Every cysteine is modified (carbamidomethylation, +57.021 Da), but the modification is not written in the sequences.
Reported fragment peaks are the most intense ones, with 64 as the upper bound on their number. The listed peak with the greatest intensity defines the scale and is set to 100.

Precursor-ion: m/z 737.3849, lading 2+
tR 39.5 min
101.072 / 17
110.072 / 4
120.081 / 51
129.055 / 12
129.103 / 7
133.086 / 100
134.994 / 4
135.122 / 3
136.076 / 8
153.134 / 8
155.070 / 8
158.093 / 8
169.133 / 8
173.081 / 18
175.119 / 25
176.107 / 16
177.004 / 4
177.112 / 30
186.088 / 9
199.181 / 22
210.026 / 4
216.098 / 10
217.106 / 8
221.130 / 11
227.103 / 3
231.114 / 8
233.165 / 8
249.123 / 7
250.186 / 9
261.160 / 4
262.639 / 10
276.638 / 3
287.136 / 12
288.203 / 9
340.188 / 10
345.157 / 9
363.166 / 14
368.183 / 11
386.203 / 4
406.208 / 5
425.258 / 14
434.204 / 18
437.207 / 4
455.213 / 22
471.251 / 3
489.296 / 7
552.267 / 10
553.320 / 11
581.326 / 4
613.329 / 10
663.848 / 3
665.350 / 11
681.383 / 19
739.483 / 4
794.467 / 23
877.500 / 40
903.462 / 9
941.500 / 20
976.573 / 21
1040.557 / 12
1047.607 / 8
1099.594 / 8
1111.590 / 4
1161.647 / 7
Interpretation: FTNAVM(+15.99)LQQHIR (prob. 0.99)
Formula: C64H104N20O18S; Calculated mass: 1472.7558 Da; Error: -0.4 ppm; Share of listed intensity explained: 49%; Backbone bonds with an ion: 11 of 11; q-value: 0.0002; Source protein: Sal-like protein 4 (Sall4, Q8BX22); Precursor neutral mass: 1472.755 Da; Order not fixed by the main ion series: none
Fragment assignments:
175.119 → y1
288.203 → y2
425.258 → y3
553.320 → y4
681.383 → y5
794.467 → y6
941.500 → y7
471.251 → y7^2+
1040.557 → y8
1111.590 → y9
613.329 → y10^2+
663.848 → y11^2+
249.123 → b2
363.166 → b3
434.204 → b4
158.093 → y1-17
877.500 → y7-64
976.573 → y8-64
1047.607 → y9-64
1161.647 → y10-64
581.326 → y10-64^2+
231.114 → b2-18
345.157 → b3-18
221.130 → a2
406.208 → a4
287.136 → internal-TNA
386.203 → internal-TNAV
101.072 → Q immonium
110.072 → H immonium
120.081 → F immonium

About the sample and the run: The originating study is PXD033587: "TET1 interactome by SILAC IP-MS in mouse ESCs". The sample under study is from Mus musculus. enzyme=trypsin. Measured on LTQ Orbitrap Velos (HCD).